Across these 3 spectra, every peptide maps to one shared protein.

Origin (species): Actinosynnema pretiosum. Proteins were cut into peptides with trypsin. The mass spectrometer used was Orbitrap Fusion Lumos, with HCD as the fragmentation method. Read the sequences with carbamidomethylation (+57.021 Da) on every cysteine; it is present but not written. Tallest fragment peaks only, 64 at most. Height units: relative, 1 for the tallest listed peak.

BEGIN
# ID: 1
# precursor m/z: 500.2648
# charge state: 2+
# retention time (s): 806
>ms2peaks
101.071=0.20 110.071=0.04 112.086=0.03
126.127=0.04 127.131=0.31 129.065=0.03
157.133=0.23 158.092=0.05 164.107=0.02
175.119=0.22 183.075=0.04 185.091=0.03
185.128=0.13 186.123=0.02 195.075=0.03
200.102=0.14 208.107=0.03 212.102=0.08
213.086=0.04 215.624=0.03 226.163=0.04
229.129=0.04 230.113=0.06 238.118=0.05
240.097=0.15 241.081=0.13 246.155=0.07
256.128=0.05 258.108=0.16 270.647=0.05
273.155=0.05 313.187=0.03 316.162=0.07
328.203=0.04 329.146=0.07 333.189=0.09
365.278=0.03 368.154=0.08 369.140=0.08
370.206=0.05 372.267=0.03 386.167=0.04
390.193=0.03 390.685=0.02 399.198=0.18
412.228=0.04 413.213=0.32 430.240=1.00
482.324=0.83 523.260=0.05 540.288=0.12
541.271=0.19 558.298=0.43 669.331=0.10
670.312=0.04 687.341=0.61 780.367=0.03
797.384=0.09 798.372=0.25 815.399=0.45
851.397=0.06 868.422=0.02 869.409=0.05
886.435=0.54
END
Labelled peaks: 175.119 is y1 +R | 246.155 is y2 +A | 333.189 is y3 +S | 430.240 is y4 +P | 215.624 is y4^2+ | 558.298 is y5 +Q | 687.341 is y6 +E | 815.399 is y7 +Q | 886.435 is y8 +A | 185.128 is b2 +IA | 313.187 is b3 +Q | 158.092 is y1-NH3 | 229.129 is y2-NH3 | 316.162 is y3-NH3 | 412.228 is y4-H2O | 413.213 is y4-NH3 | 540.288 is y5-H2O | 541.271 is y5-NH3 | 270.647 is y5-H2O^2+ | 669.331 is y6-H2O | 670.312 is y6-NH3 | 797.384 is y7-H2O | 798.372 is y7-NH3 | 399.198 is y7-H2O^2+ | 868.422 is y8-H2O | 869.409 is y8-NH3 | 157.133 is a2 | 185.091 is int PS | 200.102 is int AQ | 230.113 is int QE-CO | 238.118 is int PSA-H2O | 240.097 is int QE-H2O | 256.128 is int PSA | 258.108 is int QE | 329.146 is int AQE | 368.154 is int QEQ-H2O | 386.167 is int QEQ | 101.071 is Imm-Q | 112.086 is Imm-R-NH3
Top candidate: IAQEQPSAR
Certainty: secure

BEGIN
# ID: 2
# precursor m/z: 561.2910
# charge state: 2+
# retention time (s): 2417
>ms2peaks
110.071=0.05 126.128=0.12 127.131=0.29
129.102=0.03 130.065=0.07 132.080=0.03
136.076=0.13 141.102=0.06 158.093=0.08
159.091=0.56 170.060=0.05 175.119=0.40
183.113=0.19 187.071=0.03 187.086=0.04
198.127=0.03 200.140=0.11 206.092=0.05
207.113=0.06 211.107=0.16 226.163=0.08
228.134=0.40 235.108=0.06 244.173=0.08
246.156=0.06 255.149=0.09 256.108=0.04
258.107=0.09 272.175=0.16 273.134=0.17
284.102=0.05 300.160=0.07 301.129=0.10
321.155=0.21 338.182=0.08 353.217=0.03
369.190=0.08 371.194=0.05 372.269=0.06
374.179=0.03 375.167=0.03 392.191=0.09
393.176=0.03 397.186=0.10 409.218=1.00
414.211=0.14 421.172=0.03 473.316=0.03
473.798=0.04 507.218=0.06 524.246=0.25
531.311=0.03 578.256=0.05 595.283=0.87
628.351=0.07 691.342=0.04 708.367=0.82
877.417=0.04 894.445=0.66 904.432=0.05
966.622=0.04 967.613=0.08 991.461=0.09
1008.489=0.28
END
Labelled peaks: 175.119 is y1 +R | 338.182 is y2 +Y | 409.218 is y3 +A | 524.246 is y4 +D | 595.283 is y5 +A | 708.367 is y6 +L | 894.445 is y7 +W | 1008.489 is y8 +N | 228.134 is b2 +IN | 414.211 is b3 +W | 158.093 is y1-NH3 | 321.155 is y2-NH3 | 392.191 is y3-NH3 | 507.218 is y4-NH3 | 578.256 is y5-NH3 | 691.342 is y6-NH3 | 877.417 is y7-NH3 | 991.461 is y8-NH3 | 211.107 is b2-NH3 | 397.186 is b3-NH3 | 200.140 is a2 | 187.071 is int AD | 207.113 is int AY-CO | 235.108 is int AY | 258.107 is int ADA | 273.134 is int NW-CO | 301.129 is int NW | 371.194 is int LADA | 421.172 is int ADAY | 136.076 is Imm-Y | 159.091 is Imm-W
Top candidate: INWLADAYR
Certainty: secure

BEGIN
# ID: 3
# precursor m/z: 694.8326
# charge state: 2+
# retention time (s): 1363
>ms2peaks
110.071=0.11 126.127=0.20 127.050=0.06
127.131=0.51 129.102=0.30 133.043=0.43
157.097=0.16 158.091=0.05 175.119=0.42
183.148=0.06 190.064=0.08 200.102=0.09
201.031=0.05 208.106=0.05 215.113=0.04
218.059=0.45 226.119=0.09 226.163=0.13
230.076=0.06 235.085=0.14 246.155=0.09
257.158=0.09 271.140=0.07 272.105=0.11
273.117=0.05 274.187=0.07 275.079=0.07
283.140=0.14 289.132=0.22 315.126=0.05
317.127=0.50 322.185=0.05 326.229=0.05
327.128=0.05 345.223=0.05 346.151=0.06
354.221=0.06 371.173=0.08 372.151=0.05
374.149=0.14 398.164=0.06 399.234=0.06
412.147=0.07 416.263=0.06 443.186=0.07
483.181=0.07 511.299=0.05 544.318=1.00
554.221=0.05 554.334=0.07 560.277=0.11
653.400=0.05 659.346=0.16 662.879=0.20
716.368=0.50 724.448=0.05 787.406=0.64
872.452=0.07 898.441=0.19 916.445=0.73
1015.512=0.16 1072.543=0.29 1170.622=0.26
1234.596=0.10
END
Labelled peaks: 175.119 is y1 +R | 274.187 is y2 +V | 345.223 is y3 +A | 416.263 is y4 +A | 544.318 is y6 +GA | 659.346 is y7 +D | 716.368 is y8 +G | 787.406 is y9 +A | 916.445 is y10 +E | 1015.512 is y11 +V | 1072.543 is y12 +G | 157.097 is b2 +GV | 317.127 is b3 +C | 374.149 is b4 +G | 158.091 is y1-NH3 | 257.158 is y2-NH3 | 399.234 is y4-NH3 | 898.441 is y10-H2O | 129.102 is a2 | 289.132 is a3 | 346.151 is a4 | 190.064 is int CG-CO | 200.102 is int GAA | 218.059 is int CG | 230.076 is int GDG | 271.140 is int GAAA | 133.043 is Imm-C(cam)
Top candidate: GVCGVEAGDGAAAVR
Certainty: secure

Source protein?
Uncharacterized protein (KCV87_11875, A0AA45LB84).

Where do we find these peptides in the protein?
GVCGVEAGDGAAAVR (33-47), INWLADAYR (88-96), IAQEQPSAR (198-206).

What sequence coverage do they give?
33 of 317 residues; coverage 10%.